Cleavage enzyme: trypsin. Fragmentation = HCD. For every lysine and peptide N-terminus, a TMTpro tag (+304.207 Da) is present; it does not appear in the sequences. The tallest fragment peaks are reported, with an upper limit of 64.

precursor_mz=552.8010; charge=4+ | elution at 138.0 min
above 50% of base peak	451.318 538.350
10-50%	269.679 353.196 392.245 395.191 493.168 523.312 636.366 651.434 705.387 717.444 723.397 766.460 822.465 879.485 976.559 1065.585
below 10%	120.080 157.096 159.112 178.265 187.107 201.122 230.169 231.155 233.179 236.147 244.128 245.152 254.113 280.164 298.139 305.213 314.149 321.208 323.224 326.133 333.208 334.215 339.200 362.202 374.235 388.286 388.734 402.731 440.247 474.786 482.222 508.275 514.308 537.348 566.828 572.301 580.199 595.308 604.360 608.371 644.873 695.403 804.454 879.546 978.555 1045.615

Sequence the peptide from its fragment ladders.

Precursor m/z 552.8010 at 4+ works out to 2207.175 Da neutral mass.

y ladder (C-terminus first), start = water + proton (19.018):
y1 451.318: +432.300 = K(+304.21)
y2 538.350: +87.032 = S
y3 651.434: +113.084 = L/I
y4 766.460: +115.026 = D
y5 879.546: +113.086 = L/I
From: last y ion; to: whole peptide (MH+); difference: 1328.64 = a stretch that the mass alone does not identify

Reading the b ions from the N-terminus, with a proton (1.007) as the start:
b1 392.245: +391.238 = S with the terminal +304.21
b3 636.366: +244.121 = a gap that may be F + P, or L/I + M (this step gives no order)
b4 723.397: +87.031 = S
b5 822.465: +99.068 = V
b6 879.485: +57.020 = G
b7 978.555: +99.070 = V
b8 1065.585: +87.030 = S

Across the two ladders, b 1065.585 to the complement of y 879.546: 264.06 = a stretch that the mass alone does not identify

That gives S<244.121>SVGVS<264.06>LDLSK; these steps do not settle the rest. L is written for L/I.

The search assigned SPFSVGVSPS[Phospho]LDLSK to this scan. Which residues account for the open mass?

- PF: calculated 244.121, observed 244.121
- PS[Phospho]: calculated 264.051, observed 264.06
The peptide's calculated mass is 2207.174 Da.

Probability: 99%
Labelled peaks:
mz,ion
451.318,y1
538.350,y2
269.679,y2(2+)
651.434,y3
766.460,y4
879.546,y5
572.301,y7(2+)
392.245,b1
636.366,b3
723.397,b4
822.465,b5
879.485,b6
978.555,b7
1065.585,b8
474.786,y6-98(2+)
1045.615,y7-98
523.312,y7-98(2+)
566.828,y8-98(2+)
644.873,y10-98(2+)
705.387,b4-18
804.454,b5-18
608.371,a3
695.403,a4
157.096,internal-VG
159.112,internal-SV-28
187.107,internal-SV
201.122,internal-LS
244.128,internal-SVG
493.168,internal-PS[Phospho]LD
120.080,immonium F
305.213,whole tag